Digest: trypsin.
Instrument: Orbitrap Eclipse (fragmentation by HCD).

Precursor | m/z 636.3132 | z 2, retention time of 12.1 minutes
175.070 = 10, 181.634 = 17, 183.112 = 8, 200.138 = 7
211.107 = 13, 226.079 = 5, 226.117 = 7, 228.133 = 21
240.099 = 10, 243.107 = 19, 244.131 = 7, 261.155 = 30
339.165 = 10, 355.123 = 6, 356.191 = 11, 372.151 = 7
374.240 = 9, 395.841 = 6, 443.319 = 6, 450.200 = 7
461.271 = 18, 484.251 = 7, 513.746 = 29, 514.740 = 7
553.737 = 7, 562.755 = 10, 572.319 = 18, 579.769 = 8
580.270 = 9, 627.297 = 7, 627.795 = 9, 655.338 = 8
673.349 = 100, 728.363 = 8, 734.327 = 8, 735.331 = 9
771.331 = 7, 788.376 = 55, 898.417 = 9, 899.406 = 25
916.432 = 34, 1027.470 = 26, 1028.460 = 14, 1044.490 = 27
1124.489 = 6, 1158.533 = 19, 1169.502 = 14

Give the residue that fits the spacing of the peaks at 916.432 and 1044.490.
The peaks are 128.058 apart, matching glutamine (Q) with residue mass 128.059.

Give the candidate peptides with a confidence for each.
INQQDPDSINK (confidence 99%)

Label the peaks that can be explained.
ion	m/z
a2	200.138
b2-NH3	211.107
b2	228.133
internal-NQ	243.107
y2-NH3	244.131
y2	261.155
b3-NH3	339.165
b3	356.191
internal-QQD	372.151
y3	374.240
y4	461.271
b4	484.251
y9-H2O^2+	513.746
y10^2+	579.769
y10^2+ iso1	580.270
parent-NH3^2+	627.795
y6-H2O	655.338
y6	673.349
y7	788.376
y8-H2O	898.417
y8-NH3	899.406
y8	916.432
y9-NH3	1027.470
y9	1044.490
y10	1158.533

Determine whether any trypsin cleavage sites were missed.
None were missed.

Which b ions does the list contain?
b2, b3 and b4.

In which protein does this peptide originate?
Transcription initiation factor TFIID subunit 11 (TAF11, Q04226), residues 74 to 84.